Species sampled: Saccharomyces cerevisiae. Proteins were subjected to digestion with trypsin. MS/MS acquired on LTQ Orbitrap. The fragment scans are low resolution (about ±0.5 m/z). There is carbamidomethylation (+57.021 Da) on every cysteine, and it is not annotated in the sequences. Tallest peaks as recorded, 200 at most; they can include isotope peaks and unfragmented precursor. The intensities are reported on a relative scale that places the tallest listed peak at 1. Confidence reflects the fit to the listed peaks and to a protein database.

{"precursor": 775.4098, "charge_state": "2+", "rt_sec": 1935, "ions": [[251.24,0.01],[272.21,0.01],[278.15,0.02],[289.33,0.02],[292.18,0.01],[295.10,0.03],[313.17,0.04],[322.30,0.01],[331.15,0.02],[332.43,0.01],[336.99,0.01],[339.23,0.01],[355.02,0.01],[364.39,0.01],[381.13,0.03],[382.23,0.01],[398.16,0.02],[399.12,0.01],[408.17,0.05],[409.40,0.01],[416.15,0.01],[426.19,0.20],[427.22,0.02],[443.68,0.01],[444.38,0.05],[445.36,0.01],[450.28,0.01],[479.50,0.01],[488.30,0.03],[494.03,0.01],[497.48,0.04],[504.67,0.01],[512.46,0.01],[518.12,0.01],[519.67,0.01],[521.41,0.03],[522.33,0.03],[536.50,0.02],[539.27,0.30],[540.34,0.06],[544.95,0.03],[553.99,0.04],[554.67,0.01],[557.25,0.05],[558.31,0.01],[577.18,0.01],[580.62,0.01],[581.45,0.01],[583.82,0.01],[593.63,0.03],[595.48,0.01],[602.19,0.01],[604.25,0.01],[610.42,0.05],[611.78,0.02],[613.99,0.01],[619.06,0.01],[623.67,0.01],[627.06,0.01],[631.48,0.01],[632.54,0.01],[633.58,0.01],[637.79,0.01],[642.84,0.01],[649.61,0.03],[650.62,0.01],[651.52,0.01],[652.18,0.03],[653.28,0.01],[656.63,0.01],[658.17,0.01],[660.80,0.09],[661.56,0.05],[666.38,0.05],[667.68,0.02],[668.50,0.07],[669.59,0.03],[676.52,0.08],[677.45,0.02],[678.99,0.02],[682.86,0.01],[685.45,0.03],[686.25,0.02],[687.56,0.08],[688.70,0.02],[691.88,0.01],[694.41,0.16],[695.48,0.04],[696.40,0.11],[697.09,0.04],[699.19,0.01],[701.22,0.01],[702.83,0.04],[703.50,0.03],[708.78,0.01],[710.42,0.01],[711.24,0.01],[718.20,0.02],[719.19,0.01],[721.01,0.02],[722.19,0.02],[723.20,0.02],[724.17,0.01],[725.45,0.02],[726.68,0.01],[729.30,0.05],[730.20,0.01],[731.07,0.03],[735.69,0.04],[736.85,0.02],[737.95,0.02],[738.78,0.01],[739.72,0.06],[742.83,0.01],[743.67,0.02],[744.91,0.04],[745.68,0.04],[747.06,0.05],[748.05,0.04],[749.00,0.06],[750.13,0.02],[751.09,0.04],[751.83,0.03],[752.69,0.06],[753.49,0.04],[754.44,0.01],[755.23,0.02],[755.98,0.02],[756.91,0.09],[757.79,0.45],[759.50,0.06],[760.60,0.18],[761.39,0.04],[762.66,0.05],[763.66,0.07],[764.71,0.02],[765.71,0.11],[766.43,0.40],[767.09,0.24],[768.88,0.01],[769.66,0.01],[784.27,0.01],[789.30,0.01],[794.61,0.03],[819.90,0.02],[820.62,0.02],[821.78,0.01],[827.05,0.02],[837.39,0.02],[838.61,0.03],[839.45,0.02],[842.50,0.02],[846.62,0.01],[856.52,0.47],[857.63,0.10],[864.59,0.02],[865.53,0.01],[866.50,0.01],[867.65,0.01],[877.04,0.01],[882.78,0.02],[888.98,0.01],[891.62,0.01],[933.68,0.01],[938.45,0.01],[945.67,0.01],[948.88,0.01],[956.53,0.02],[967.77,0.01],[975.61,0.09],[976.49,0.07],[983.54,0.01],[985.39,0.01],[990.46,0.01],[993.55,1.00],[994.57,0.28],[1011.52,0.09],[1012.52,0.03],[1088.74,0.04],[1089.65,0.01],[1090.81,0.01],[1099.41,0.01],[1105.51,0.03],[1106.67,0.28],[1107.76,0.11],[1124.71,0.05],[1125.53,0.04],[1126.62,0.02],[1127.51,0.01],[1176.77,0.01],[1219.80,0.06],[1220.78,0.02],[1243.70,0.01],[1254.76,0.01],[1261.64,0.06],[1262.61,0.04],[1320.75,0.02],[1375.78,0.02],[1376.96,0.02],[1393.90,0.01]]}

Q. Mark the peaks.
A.
289.33 y2
313.17 b4-18
331.15 b4
426.19 y3 or b5-18
444.38 b5
445.36 b5 M+1
521.41 y4-18
539.27 y4
540.34 y4 M+1
557.25 b6
558.31 b6 M+1
660.80 y11^2
668.50 y5
669.59 y5 M+1
676.52 b7-18
677.45 b7-18 M+1
694.41 b7
695.48 b7 M+1
696.40 y12^2
766.43 precursor-18^2
856.52 y7
857.63 y7 M+1
864.59 b9-18
865.53 b9-18 M+1
975.61 y8-18
993.55 y8
994.57 y8 M+1
1011.52 b10
1012.52 b10 M+1
1106.67 y9
1107.76 y9 M+1
1124.71 b11
1125.53 b11 M+1
1219.80 y10
1220.78 y10 M+1
1261.64 b12
1262.61 b12 M+1

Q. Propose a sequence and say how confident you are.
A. SAATLIHSTELHNR, 0.99

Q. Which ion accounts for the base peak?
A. m/z 993.55 = y8; the last 8 residues (HSTELHNR), charge 1+.

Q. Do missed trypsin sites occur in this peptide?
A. No missed cleavages.